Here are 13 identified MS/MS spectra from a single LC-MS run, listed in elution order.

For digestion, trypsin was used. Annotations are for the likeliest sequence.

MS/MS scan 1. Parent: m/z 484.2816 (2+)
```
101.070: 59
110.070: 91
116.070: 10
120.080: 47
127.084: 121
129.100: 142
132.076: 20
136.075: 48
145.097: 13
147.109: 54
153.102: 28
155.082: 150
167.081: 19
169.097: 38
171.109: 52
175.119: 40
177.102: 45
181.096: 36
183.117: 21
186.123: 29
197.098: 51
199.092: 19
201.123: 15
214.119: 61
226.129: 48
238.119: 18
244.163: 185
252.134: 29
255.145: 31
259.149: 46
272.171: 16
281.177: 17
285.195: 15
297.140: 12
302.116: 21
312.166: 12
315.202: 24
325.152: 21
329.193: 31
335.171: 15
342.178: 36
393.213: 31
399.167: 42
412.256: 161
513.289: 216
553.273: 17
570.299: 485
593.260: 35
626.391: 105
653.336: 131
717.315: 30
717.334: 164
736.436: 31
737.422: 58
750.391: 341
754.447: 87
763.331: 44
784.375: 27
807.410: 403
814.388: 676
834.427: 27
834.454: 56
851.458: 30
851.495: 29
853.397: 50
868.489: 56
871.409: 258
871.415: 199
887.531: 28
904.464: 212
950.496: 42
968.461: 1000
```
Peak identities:
244.163 → y_2 +PK
315.202 → y_3 +A
412.256 → y_4 +P
626.391 → y_6 +LT
754.447 → y_7 +Q
868.489 → y_8 +N
214.119 → b_2 +VN
342.178 → b_3 +Q
736.436 → y_7-H2O
737.422 → y_7-NH3
851.458 → y_8-NH3
325.152 → b_3-NH3
186.123 → a_2
101.070 → imm. Q
Plausible peptides:
#1 VNQLTPAPK, 0.90

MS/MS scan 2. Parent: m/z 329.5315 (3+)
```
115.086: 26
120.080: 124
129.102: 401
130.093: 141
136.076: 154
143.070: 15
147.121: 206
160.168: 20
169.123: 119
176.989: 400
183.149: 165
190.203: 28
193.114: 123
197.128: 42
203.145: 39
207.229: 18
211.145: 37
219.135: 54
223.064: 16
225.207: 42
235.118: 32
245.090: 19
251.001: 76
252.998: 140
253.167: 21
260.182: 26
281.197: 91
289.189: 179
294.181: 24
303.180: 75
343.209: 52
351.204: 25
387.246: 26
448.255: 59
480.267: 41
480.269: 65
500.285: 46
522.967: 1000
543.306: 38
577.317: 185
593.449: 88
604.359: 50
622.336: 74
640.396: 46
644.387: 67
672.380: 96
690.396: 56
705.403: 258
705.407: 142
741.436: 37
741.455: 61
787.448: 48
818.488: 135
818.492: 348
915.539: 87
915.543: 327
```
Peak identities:
294.181 → y_2 +FK
351.204 → y_3 +G
448.255 → y_4 +P
604.359 → y_5 +R
705.403 → y_6 +T
818.488 → y_7 +L
915.539 → y_8 +P
129.102 → y_1-H2O
120.080 → imm. F
Plausible peptides:
#1 APLTRPGFK, 0.90

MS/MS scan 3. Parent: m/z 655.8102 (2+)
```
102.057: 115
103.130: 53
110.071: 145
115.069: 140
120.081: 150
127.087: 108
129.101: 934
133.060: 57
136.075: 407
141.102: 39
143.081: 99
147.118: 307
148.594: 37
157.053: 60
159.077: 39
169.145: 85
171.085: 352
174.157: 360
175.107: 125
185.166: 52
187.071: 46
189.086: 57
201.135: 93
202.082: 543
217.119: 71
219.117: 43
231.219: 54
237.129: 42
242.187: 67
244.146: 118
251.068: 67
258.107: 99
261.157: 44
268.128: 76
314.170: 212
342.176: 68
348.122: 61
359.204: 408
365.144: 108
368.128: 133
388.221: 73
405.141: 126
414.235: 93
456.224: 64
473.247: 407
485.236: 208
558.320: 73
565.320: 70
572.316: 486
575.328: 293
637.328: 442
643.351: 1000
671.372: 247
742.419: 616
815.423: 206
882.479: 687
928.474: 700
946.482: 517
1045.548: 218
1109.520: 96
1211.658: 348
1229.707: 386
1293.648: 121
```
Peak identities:
359.204 → y_3 +PSR
473.247 → y_4 +N
572.316 → y_5 +V
643.351 → y_6 +A
742.419 → y_7 +V
946.482 → y_9 +GM[Oxidation]
202.082 → b_2 +SN
365.144 → b_3 +Y
342.176 → y_3-NH3
456.224 → y_4-NH3
882.479 → y_9-CH4SO
928.474 → y_9-H2O
1045.548 → y_10-CH4SO
348.122 → b_3-NH3
405.141 → b_4-NH3
368.128 → int(YGM[Oxidation])
136.075 → imm. Y
Plausible peptides:
#1 SNYGM[Oxidation]VAVNPSR, 0.99

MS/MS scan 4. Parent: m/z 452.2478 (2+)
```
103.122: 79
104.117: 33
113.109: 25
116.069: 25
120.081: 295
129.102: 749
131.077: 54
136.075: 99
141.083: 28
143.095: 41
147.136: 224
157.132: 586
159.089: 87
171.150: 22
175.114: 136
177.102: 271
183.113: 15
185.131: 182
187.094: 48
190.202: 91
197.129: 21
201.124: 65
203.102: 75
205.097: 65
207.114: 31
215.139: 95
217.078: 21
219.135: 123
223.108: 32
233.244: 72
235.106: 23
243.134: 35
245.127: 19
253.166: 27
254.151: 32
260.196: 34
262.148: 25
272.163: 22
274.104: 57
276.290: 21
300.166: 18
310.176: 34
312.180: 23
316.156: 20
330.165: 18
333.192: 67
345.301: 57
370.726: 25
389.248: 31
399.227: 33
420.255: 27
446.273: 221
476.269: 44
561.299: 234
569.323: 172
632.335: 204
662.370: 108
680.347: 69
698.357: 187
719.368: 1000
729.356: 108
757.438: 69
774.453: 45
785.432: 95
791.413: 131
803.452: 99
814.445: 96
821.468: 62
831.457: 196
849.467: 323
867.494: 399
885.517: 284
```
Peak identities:
262.148 → y_2 +SR
333.192 → y_3 +A
446.273 → y_4 +L
561.299 → y_5 +D
632.335 → y_6 +A
719.368 → y_7 +S
185.131 → b_2 +AL
272.163 → b_3 +S
245.127 → y_2-NH3
316.156 → y_3-NH3
814.445 → y_8-H2O
254.151 → b_3-H2O
157.132 → a_2
274.104 → int(SAD)
Plausible peptides:
#1 ALSADLASR, 0.99

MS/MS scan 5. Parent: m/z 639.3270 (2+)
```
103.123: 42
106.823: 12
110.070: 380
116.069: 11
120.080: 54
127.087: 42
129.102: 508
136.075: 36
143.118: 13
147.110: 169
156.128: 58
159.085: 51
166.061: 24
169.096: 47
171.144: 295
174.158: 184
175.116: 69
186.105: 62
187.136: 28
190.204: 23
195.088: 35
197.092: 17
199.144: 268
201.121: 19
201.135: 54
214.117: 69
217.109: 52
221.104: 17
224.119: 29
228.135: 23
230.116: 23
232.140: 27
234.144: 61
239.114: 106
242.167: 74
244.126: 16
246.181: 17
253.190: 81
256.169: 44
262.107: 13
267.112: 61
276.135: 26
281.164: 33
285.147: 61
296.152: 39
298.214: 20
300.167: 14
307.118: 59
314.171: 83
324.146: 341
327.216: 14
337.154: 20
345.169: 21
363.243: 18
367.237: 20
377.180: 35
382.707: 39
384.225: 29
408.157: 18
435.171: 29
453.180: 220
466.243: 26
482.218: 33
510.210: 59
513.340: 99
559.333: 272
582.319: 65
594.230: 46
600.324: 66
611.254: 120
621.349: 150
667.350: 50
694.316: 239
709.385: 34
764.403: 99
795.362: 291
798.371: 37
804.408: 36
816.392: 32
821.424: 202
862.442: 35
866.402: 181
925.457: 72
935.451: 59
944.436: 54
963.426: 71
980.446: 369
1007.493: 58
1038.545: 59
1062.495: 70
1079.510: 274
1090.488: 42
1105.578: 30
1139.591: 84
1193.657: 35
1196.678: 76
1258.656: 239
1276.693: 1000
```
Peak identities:
175.116 → y_1 +R
377.180 → y_3 +SD
694.316 → y_6 +GPY
795.362 → y_7 +T
866.402 → y_8 +A
980.446 → y_9 +N
1079.510 → y_10 +V
199.144 → b_2 +VV
298.214 → b_3 +V
963.426 → y_9-NH3
482.218 → y_9-NH3^2
1062.495 → y_10-NH3
384.225 → int(VVNA)
136.075 → imm. Y
Plausible peptides:
#1 VVVNATGPYSDR, 0.99

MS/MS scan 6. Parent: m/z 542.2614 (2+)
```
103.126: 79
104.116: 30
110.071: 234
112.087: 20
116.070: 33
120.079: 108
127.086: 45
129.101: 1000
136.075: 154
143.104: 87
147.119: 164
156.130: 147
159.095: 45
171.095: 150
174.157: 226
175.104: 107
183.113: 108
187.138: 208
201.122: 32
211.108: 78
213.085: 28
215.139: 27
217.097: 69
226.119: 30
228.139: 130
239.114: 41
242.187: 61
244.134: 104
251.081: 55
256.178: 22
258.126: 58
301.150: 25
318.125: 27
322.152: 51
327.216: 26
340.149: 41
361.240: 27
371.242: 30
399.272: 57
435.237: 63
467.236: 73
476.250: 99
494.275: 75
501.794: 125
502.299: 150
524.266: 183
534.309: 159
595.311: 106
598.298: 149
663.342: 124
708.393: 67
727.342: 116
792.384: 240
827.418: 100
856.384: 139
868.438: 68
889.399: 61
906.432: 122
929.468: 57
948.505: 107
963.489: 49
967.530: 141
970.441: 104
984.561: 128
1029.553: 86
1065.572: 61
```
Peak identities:
322.152 → y_2 +M[Oxidation]R
435.237 → y_3 +L
598.298 → y_4 +Y
727.342 → y_5 +E
856.384 → y_6 +E
663.342 → y_5-CH4SO
792.384 → y_6-CH4SO
906.432 → y_7-CH4SO
211.108 → b_2-NH3
340.149 → b_3-NH3
112.087 → imm. R-NH3
136.075 → imm. Y
Plausible peptides:
#1 LNEEYLM[Oxidation]R, 0.90

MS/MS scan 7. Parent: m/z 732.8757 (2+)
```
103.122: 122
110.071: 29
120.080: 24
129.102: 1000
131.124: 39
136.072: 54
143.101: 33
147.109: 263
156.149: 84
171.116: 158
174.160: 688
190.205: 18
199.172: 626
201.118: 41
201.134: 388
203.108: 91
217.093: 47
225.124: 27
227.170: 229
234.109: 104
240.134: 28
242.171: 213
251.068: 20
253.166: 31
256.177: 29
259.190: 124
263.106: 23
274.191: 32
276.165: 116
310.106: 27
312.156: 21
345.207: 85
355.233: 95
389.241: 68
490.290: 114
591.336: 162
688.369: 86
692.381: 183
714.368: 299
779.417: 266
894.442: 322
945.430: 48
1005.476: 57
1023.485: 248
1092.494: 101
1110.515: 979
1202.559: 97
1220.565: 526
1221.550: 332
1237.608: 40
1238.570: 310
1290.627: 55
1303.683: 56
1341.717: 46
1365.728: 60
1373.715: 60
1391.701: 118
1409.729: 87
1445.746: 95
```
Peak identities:
389.241 → y_3 +LEK
490.290 → y_4 +T
591.336 → y_5 +T
692.381 → y_6 +T
779.417 → y_7 +S
894.442 → y_8 +D
1023.485 → y_9 +E
1110.515 → y_10 +S
1238.570 → y_11 +Q
355.233 → b_3 +LLQ
129.102 → y_1-H2O
1005.476 → y_9-H2O
1092.494 → y_10-H2O
1220.565 → y_11-H2O
1221.550 → y_11-NH3
Plausible peptides:
#1 LLQSEDSTTTLEK, 0.99

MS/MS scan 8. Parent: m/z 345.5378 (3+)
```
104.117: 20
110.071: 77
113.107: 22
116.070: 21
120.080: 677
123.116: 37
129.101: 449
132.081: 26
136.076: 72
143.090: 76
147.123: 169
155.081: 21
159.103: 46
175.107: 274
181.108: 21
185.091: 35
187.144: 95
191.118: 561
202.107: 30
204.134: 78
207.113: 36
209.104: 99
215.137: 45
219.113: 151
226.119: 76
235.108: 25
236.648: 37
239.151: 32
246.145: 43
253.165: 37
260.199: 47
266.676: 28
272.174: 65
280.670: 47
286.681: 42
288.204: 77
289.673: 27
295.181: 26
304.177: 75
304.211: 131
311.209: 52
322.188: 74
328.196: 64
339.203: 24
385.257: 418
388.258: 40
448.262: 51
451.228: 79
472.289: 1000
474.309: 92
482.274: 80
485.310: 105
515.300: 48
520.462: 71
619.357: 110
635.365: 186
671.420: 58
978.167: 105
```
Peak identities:
260.199 → y_2 +IK
388.258 → y_4 +GA
485.310 → y_5 +P
209.104 → b_2 +HA
322.188 → b_3 +I
451.228 → b_4 +E
226.119 → b_4^2
129.101 → y_1-H2O
304.177 → b_3-H2O
181.108 → a_2
110.071 → imm. H
Plausible peptides:
#1 HAIEVPGAIK, 0.90

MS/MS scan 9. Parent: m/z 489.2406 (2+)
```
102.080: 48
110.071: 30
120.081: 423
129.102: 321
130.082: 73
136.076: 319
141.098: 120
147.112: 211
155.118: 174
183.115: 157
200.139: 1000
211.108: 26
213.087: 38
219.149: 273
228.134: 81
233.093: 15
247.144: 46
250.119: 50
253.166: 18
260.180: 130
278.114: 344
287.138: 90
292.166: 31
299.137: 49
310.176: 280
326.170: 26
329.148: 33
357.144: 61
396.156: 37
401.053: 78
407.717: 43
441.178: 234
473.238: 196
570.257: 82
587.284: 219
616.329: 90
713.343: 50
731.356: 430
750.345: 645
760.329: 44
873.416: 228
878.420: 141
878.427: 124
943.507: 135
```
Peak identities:
147.112 → y_1 +K
310.176 → y_2 +Y
473.238 → y_3 +Y
587.284 → y_4 +N
750.345 → y_5 +Y
228.134 → b_2 +NI
129.102 → y_1-H2O
292.166 → y_2-H2O
570.257 → y_4-NH3
211.108 → b_2-NH3
200.139 → a_2
250.119 → int(YN-CO)
278.114 → int(YN)
441.178 → int(YNY)
136.076 → imm. Y
Plausible peptides:
#1 NIYNYYK, 0.99

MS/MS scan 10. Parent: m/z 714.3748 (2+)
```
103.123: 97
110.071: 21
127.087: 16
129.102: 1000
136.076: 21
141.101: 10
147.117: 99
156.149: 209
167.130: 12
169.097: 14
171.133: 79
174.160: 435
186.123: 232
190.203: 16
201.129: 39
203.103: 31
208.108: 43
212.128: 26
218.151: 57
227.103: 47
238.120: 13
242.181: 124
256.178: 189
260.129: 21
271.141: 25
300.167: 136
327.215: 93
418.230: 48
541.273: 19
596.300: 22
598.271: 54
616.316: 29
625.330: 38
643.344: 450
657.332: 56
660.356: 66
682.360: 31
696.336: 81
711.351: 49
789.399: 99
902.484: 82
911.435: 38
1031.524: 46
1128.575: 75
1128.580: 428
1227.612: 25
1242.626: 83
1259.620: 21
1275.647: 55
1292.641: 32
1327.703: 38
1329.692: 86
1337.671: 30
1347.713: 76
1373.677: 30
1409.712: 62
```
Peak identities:
218.151 → y_2 +AK
418.230 → y_4 +AE
660.356 → y_6 +EI
789.399 → y_7 +E
902.484 → y_8 +I
1031.524 → y_9 +E
1128.580 → y_10 +P
1242.626 → y_11 +N
186.123 → b_2 +GK
300.167 → b_3 +N
129.102 → y_1-H2O
169.097 → b_2-NH3
598.271 → int(PEIEE)
Plausible peptides:
#1 GKNPEIEEIAEAK, 0.99

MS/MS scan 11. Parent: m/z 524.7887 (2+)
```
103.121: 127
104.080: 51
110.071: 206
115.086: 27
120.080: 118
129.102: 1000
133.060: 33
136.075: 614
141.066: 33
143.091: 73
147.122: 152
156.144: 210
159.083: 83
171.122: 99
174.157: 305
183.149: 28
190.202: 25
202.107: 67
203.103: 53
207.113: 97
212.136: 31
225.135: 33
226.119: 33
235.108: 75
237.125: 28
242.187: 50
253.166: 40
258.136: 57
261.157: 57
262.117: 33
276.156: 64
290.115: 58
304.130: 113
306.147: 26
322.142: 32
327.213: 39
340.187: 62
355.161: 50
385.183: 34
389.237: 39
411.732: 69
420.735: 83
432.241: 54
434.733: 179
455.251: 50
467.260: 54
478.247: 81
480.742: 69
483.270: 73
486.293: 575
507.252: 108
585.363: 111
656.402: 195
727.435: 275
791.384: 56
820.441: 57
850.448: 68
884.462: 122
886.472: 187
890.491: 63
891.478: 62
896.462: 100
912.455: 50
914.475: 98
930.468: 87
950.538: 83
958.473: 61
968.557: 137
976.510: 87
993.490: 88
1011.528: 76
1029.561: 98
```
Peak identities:
276.156 → y_2 +EK
389.237 → y_3 +L
486.293 → y_4 +P
585.363 → y_5 +V
656.402 → y_6 +A
727.435 → y_7 +A
890.491 → y_8 +Y
322.142 → b_3 +GTY
129.102 → y_1-H2O
141.066 → b_2-H2O
304.130 → b_3-H2O
884.462 → b_9-H2O
306.147 → int(YAA)
340.187 → int(PLE)
136.075 → imm. Y
Plausible peptides:
#1 GTYAAVPLEK, 0.99

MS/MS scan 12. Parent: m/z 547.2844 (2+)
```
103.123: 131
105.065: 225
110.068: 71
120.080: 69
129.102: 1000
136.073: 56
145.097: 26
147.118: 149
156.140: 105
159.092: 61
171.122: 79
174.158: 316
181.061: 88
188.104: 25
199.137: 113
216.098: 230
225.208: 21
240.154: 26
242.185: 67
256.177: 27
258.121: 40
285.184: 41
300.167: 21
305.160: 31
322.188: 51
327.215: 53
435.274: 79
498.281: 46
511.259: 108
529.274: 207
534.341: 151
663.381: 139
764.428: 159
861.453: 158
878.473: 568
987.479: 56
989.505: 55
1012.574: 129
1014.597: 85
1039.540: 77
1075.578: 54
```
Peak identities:
322.188 → y_2 +FR
435.274 → y_3 +I
534.341 → y_4 +V
663.381 → y_5 +E
764.428 → y_6 +T
878.473 → y_7 +N
216.098 → b_2 +SQ
305.160 → y_2-NH3
861.453 → y_7-NH3
989.505 → y_8-NH3
188.104 → a_2
120.080 → imm. F
Plausible peptides:
#1 SQNTEVIFR, 0.99

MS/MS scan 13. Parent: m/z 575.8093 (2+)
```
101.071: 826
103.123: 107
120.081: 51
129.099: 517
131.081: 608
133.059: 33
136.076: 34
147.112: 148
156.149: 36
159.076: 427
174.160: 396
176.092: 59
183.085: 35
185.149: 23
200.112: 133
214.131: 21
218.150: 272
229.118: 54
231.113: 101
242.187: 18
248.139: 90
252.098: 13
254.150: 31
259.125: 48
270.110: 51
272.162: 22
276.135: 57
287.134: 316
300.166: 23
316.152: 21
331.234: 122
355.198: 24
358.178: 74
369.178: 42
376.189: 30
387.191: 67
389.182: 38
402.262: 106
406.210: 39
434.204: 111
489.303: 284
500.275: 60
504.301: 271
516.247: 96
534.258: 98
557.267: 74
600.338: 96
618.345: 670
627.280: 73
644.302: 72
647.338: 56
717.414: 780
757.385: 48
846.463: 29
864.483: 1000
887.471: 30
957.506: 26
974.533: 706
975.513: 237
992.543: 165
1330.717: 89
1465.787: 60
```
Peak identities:
147.112 → y_1 +K
218.150 → y_2 +A
331.234 → y_3 +I
489.303 → y_5 +SA
618.345 → y_6 +E
717.414 → y_7 +V
864.483 → y_8 +F
992.543 → y_9 +Q
159.076 → b_2 +SA
287.134 → b_3 +Q
434.204 → b_4 +F
600.338 → y_6-H2O
974.533 → y_9-H2O
975.513 → y_9-NH3
270.110 → b_3-NH3
516.247 → b_5-NH3
644.302 → b_6-H2O
131.081 → a_2
406.210 → a_4
229.118 → int(VE)
248.139 → int(QF-CO)
254.150 → int(SAI-H2O)
272.162 → int(SAI)
276.135 → int(QF)
316.152 → int(VES)
358.178 → int(FVE-H2O)
376.189 → int(FVE)
101.071 → imm. Q
120.081 → imm. F
Plausible peptides:
#1 SAQFVESAIAK, 0.99